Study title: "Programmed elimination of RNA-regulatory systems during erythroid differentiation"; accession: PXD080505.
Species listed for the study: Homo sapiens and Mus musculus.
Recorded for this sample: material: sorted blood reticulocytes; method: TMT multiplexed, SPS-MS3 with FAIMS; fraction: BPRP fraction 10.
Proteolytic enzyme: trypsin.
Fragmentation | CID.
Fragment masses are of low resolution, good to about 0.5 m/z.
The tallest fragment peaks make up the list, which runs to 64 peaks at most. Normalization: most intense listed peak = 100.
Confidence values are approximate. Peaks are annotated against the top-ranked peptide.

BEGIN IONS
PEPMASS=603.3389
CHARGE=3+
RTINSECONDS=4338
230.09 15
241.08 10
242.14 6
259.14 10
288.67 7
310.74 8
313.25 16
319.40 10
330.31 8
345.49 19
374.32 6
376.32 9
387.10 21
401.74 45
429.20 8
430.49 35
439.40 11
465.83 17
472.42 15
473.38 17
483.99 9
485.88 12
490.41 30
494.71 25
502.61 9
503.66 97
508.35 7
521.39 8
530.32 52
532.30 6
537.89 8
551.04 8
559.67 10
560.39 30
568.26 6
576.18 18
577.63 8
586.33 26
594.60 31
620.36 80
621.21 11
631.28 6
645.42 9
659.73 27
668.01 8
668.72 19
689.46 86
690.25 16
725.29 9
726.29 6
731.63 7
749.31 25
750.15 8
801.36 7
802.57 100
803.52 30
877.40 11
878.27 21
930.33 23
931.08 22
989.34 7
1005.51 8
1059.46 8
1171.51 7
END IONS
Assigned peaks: no assignments
Putative peptide: no peptide assigned
Observed mass: 1806.995 Da